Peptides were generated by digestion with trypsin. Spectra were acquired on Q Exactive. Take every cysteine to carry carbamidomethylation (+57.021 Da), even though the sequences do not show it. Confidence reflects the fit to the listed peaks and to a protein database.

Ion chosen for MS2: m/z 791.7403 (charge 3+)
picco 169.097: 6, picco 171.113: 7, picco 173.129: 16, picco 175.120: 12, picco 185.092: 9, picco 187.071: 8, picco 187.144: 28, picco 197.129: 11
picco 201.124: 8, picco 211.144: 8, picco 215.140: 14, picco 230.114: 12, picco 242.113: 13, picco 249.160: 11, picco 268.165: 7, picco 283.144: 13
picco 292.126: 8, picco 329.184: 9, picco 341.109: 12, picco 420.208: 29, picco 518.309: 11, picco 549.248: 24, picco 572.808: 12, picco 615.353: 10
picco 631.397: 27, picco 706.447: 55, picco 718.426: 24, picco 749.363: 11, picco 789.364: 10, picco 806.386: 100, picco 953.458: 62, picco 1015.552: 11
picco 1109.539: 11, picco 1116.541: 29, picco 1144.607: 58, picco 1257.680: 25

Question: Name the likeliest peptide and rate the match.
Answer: {"GPLLHISPAEELYFGSIESGEK": "firm"}

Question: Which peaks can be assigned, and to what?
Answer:
ion	m/z
y4	420.208
y5	549.248
y7	749.363
y8	806.386
y9	953.458
y10	1116.541
b3	268.165
b5	518.309
b6	631.397
b7	718.426
b10	1015.552
b11	1144.607
b11++	572.808
b12	1257.680
y8-NH3	789.364
int PA	169.097
int IS-CO	173.129
int SP	185.092
int GE	187.071
int IS	201.124
int PL	211.144
int FGS	292.126

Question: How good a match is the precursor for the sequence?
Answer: +3.8 ppm, based on a calculated m/z of 791.7373.

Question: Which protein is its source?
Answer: Motile sperm domain-containing protein 2 (Mospd2, Q9CWP6), residues 325 to 346.